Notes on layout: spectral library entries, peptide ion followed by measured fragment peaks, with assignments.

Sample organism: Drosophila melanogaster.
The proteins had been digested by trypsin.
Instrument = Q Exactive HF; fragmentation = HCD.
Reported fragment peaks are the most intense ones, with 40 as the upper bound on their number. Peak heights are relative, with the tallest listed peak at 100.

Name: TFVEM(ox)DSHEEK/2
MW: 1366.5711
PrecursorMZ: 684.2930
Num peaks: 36
96.732 4
101.086 4
108.730 4
123.709 6
129.104 5 y1-H2O+
133.685 4
218.326 8
218.350 10
219.149 8
220.973 4
221.129 100 a2+
249.124 73 b2+
258.146 5 y2-H2O+
276.155 9 y2+
303.474 18
348.190 12 b3+
501.697 7 y8-H2O++
528.236 8 y9-CH4SO++
542.261 6 y4+
560.239 12 y9++
621.328 7
629.291 10 y5+
744.319 14 y6+
827.354 12 y7-CH4SO+
874.327 5 y7-NH3+
891.350 19 y7+
938.398 7
956.390 23
1002.384 16 y8-H2O+
1020.402 43 y8+
1055.470 28 y9-CH4SO+
1101.455 6 y9-H2O+
1119.462 41 y9+
1198.958 5
1221.492 7 b10+
1397.768 5
P(correct): 99%